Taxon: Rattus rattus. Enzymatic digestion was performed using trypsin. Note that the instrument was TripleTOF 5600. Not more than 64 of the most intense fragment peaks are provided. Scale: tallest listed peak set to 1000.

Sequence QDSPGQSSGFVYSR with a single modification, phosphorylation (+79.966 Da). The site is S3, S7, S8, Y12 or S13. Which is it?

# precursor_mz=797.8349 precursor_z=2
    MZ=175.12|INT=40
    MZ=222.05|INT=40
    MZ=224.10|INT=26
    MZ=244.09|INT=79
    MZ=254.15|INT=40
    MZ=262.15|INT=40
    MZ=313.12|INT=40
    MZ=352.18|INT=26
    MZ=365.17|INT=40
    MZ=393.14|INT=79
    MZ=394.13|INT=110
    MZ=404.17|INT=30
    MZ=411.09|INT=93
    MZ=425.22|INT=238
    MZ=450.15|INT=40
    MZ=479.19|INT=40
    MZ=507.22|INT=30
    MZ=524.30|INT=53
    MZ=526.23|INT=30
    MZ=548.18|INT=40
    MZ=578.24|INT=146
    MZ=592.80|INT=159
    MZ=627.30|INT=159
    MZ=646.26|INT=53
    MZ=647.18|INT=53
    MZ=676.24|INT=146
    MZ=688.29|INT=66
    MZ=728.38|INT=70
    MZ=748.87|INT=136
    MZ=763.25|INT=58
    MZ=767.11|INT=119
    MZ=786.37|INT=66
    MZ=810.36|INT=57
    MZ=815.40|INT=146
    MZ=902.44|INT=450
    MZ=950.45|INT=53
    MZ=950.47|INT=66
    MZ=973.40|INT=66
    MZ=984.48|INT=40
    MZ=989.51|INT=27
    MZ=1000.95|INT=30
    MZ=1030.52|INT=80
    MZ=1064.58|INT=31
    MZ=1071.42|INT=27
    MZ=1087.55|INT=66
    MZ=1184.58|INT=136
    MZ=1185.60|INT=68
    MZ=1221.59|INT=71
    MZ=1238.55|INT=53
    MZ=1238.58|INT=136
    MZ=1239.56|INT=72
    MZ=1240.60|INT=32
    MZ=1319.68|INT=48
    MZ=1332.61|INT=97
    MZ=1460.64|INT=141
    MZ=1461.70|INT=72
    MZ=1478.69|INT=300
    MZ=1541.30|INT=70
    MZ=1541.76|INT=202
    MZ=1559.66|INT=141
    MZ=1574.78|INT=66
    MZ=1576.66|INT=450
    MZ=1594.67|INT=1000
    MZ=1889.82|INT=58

QDS[Phospho]PGQSSGFVYSR, modified at S3. S3 fits y11²⁺ at 592.80, y8 at 902.44 and y11 at 1184.58; the alternative, S7, fails to. It is S3, and not S8, that fits y11²⁺ at 592.80, y7 at 815.40 and y8 at 902.44. Evidence: y3 at 425.22, y11²⁺ at 592.80 and y8 at 902.44. Fits S3. Does not fit Y12.

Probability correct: 99%
Marked peaks: 175.12 [y1], 244.09 [b2], 262.15 [y2], 313.12 [b3-H3PO4], 411.09 [b3], 425.22 [y3], 592.80 [y11²⁺], 627.30 [y12-H3PO4²⁺], 728.38 [y6], 815.40 [y7], 902.44 [y8], 973.40 [b10-H3PO4], 1184.58 [y11]